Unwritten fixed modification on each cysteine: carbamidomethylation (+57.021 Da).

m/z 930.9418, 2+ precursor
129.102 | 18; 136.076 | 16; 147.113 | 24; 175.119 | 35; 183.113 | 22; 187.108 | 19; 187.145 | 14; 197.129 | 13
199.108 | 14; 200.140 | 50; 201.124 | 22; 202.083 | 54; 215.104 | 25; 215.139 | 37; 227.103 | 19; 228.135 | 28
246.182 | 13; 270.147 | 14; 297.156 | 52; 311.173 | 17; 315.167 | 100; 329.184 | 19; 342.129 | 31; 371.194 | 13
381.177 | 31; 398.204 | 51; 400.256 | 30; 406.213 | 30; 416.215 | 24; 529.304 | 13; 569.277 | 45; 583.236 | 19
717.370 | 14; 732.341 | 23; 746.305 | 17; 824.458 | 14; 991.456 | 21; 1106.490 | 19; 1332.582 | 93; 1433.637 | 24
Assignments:
y1 +K	147.113
y2 +V	246.182
y3 +C	406.213
y4 +Y	569.277
y5 +Y	732.341
y8 +TGT	991.456
y9 +D	1106.490
y11 +PE	1332.582
y12 +T	1433.637
b2 +IS	201.124
b3 +N	315.167
b5 +IT	529.304
y1-H2O	129.102
b2-H2O	183.113
b3-H2O	297.156
internal-IT-CO	187.145
internal-IT-H2O	197.129
internal-TP	199.108
internal-NI-CO	200.140
internal-SN	202.083
internal-IT	215.139
internal-PE	227.103
internal-NI	228.135
internal-NIT-H2O	311.173
internal-NIT	329.184
internal-PED	342.129
internal-SNIT	416.215
imm Y	136.076
Best candidate: ISNITPEDTGTYYCVK - 99%
Molecular formula: C81H125N19O29S
Intensity explained: 75%
Bond coverage: 11 of 15
Protein match: Ig-like domain-containing protein (SIRPA, A0ABI8ALJ4)
Species: Felis catus
Observed mass: 1859.869 Da
Order taken from the database: I1-S2, P6-E7, T9-T11

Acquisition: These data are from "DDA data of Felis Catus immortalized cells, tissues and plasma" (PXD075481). This one is from Felis catus. Sample conditions: material: brain tissue; health: healthy. Proteolysis: trypsin. Instrument and fragmentation method: Q Exactive HF, HCD.